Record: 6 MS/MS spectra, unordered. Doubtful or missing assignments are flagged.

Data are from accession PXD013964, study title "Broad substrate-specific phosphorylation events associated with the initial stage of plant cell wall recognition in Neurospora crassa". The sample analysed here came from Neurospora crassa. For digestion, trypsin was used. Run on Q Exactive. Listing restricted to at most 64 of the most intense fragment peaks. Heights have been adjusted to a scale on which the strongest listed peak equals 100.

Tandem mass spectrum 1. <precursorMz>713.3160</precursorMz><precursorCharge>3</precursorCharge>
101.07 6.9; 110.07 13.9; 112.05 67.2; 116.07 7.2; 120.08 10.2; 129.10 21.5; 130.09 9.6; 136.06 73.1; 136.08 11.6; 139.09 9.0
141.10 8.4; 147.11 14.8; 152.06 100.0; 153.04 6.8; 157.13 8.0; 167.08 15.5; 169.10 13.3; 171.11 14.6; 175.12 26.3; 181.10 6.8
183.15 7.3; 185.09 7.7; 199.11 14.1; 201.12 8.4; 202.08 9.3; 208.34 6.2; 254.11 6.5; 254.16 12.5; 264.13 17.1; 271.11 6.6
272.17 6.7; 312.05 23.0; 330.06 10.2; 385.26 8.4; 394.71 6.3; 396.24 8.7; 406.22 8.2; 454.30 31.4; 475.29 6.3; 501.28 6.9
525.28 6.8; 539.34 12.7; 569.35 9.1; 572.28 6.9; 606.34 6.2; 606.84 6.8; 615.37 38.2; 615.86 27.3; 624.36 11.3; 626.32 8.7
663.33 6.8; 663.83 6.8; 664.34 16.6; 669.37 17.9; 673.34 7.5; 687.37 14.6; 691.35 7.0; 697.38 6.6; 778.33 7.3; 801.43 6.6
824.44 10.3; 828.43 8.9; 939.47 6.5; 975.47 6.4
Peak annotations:
147.11 → y1 +K
454.30 → y4 +PPI
697.38 → y6 +NE
828.43 → y7 +M
626.32 → y11++
199.11 → b2 +TP
129.10 → y1-H2O
130.09 → y1-NH3
181.10 → b2-H2O
525.28 → b5-H3PO4
171.11 → a2
101.07 → imm. Q
Matches:
- TPSRT[Phospho]PS[Phospho]PPTQMNEPPIK | tentative, 40%
- T[Phospho]PSRTPS[Phospho]PPTQMNEPPIK | speculative, 25%
- TPS[Phospho]RTPS[Phospho]PPTQMNEPPIK | speculative, 15%
- other | speculative, 20%
Positional isomers that this scan does not fully resolve.

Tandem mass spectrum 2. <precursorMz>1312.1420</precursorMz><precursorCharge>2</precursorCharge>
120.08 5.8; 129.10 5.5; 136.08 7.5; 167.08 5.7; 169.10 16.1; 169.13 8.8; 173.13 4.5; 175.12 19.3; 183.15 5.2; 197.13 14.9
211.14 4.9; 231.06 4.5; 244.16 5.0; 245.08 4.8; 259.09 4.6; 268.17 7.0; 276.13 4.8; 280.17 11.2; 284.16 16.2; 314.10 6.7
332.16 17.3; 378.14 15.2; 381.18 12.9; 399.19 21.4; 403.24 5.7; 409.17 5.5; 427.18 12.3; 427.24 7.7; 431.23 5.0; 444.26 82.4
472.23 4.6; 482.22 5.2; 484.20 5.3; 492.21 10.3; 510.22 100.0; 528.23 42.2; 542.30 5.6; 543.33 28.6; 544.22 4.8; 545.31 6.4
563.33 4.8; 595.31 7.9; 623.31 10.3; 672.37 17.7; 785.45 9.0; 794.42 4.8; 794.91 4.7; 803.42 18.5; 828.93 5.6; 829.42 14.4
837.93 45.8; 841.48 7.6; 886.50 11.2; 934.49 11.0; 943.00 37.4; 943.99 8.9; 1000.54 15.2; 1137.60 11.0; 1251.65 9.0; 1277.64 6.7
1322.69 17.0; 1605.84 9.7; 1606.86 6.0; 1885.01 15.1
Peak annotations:
175.12 → y1 +R
444.26 → y4 +PAT
543.33 → y5 +V
672.37 → y6 +E
785.45 → y7 +I
886.50 → y8 +T
1000.54 → y9 +N
1137.60 → y10 +H
1251.65 → y11 +N
1322.69 → y12 +A
1605.84 → y15 +PSV
803.42 → y15++
314.10 → b3 +[Gln->pyro-Glu]-QDS
528.23 → b5 +LT
794.42 → y15-H2O++
794.91 → y15-NH3++
837.93 → y16-H3PO4++
1885.01 → y18-H3PO4
943.00 → y18-H3PO4++
409.17 → b4-H2O
510.22 → b5-H2O
623.31 → b6-H2O
169.10 → int. PA
169.13 → int. VP-CO
183.15 → int. IP-CO
197.13 → int. VP
211.14 → int. IP
268.17 → int. VPA
284.16 → int. PSV
378.14 → int. PLS[Phospho]
Matches:
- [Gln->pyro-Glu]-QDSLTIPLS[Phospho]PSVANHNTIEVPATR | firm, 98%

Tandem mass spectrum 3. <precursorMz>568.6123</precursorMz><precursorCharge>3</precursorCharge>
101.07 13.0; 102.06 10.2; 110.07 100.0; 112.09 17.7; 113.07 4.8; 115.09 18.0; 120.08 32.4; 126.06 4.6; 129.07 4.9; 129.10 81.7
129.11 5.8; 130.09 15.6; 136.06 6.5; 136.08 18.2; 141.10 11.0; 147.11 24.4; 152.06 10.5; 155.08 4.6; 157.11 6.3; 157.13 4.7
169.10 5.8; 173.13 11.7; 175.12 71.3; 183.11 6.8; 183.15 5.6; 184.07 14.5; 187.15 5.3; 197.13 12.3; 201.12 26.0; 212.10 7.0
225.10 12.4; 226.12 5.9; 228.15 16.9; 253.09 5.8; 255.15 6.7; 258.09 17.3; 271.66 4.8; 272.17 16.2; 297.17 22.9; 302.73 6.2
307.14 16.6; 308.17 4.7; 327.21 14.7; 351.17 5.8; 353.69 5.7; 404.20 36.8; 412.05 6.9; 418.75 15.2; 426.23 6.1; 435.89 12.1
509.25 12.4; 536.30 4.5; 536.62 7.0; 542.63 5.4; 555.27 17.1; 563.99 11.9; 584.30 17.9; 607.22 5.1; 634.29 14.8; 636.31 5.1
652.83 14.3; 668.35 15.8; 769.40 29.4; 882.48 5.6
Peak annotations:
175.12 → y1 +R
426.23 → y3 +NH
555.27 → y4 +E
668.35 → y5 +L
769.40 → y6 +T
882.48 → y7 +I
228.15 → b2 +RA
607.22 → b5 +S[Phospho]PD
157.11 → y1-H2O
297.17 → b3-H3PO4
509.25 → b5-H3PO4
129.11 → a1
102.06 → imm. E
110.07 → imm. H
112.09 → imm. R-NH3
Matches:
- RAS[Phospho]PDKSITLENHR | firm, 99%

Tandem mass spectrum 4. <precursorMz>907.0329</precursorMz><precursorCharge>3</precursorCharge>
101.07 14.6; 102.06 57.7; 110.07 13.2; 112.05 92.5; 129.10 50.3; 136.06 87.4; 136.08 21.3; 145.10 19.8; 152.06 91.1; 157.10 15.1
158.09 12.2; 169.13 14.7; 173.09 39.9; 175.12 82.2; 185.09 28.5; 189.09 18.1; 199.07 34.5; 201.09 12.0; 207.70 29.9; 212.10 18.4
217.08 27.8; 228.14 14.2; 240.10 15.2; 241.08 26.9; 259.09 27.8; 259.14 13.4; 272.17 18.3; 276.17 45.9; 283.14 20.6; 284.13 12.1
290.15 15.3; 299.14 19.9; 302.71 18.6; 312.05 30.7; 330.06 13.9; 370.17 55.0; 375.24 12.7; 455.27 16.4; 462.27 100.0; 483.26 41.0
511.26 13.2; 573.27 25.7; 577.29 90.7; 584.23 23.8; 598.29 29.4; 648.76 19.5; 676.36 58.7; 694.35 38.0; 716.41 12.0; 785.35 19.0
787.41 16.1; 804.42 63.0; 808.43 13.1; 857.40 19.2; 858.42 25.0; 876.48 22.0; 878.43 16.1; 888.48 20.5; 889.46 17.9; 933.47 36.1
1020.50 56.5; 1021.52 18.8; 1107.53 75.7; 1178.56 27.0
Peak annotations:
175.12 → y1 +R
276.17 → y2 +T
375.24 → y3 +V
462.27 → y4 +S
577.29 → y5 +D
676.36 → y6 +V
804.42 → y7 +Q
933.47 → y8 +E
1020.50 → y9 +S
1107.53 → y10 +S
1178.56 → y11 +A
185.09 → b2 +SP
299.14 → b3 +N
370.17 → b4 +A
483.26 → b5 +L
158.09 → y1-NH3
259.14 → y2-NH3
157.10 → a2
173.09 → int. EA-CO
189.09 → int. SE-CO
199.07 → int. SE-H2O
201.09 → int. EA
212.10 → int. PN
217.08 → int. SE
228.14 → int. QV
241.08 → int. EE-H2O
259.09 → int. EE
283.14 → int. PNA
101.07 → imm. Q
102.06 → imm. E
Matches:
- SPNALDGSDDSGS[Phospho]EEASSEQVDSVTR | speculative, 35%
- SPNALDGS[Phospho]DDSGSEEASSEQVDSVTR | speculative, 30%
- SPNALDGSDDS[Phospho]GSEEASSEQVDSVTR | speculative, 30%
Positional isomers that this scan does not fully resolve.

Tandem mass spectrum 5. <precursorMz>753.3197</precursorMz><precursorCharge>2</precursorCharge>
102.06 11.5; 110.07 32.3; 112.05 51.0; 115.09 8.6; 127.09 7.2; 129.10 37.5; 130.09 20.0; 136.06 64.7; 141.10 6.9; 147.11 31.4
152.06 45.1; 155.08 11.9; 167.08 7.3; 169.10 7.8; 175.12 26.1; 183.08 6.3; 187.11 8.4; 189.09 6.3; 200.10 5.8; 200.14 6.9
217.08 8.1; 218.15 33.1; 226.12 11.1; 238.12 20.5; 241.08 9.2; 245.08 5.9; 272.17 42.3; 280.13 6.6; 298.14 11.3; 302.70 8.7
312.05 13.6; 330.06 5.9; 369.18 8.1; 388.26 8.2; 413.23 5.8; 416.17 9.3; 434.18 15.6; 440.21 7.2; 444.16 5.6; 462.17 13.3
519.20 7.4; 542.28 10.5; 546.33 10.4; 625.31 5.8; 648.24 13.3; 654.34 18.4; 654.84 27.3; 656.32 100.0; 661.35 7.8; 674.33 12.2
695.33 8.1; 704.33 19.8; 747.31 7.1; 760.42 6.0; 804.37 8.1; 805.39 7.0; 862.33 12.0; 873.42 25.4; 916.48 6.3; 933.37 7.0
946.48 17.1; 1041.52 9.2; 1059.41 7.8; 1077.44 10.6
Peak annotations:
147.11 → y1 +K
218.15 → y2 +A
388.26 → y4 +GL
546.33 → y6 +AS
661.35 → y7 +D
760.42 → y8 +V
946.48 → y10 +GE
542.28 → y11++ +H
129.10 → y1-H2O
130.09 → y1-NH3
200.14 → y2-H2O
462.17 → b5-H3PO4
519.20 → b6-H3PO4
648.24 → b7-H3PO4
747.31 → b8-H3PO4
862.33 → b9-H3PO4
933.37 → b10-H3PO4
1077.44 → b12-H3PO4
704.33 → precursor-H3PO4++
102.06 → imm. E
110.07 → imm. H
Matches:
- [Gln->pyro-Glu]-QGSS[Phospho]HGEVDASGLAK | fair, 75%
- [Gln->pyro-Glu]-QGS[Phospho]SHGEVDASGLAK | speculative, 25%
Positional isomers that this scan does not fully resolve.

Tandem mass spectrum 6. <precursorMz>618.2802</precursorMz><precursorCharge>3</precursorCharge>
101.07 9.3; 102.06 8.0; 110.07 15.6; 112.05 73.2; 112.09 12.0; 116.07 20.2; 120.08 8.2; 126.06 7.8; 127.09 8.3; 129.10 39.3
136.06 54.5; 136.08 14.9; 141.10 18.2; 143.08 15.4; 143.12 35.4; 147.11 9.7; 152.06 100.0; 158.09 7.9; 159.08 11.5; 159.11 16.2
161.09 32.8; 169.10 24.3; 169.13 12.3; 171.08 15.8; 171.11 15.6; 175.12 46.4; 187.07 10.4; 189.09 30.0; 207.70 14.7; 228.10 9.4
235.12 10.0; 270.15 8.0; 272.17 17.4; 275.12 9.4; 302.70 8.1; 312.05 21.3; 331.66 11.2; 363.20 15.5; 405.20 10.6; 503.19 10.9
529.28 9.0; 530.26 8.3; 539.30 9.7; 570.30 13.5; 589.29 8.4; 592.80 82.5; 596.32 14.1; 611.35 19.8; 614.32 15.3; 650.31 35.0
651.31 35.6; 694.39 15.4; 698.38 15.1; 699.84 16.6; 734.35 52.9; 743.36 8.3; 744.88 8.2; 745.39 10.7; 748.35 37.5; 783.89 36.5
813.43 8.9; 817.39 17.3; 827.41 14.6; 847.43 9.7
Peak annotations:
175.12 → y1 +R
363.20 → y3 +ST
589.29 → y5 +PE
817.39 → y7 +PM
592.80 → y11++
650.31 → y12++ +D
699.84 → y13++ +V
189.09 → b2 +TS
158.09 → y1-NH3
734.35 → y14-H3PO4++
783.89 → y15-H3PO4++
827.41 → y16-H3PO4++
171.08 → b2-H2O
270.15 → b3-H2O
161.09 → a2
102.06 → imm. E
112.09 → imm. R-NH3
Matches:
- TSVS[Phospho]VDGGPRPMPESTR | firm, 99%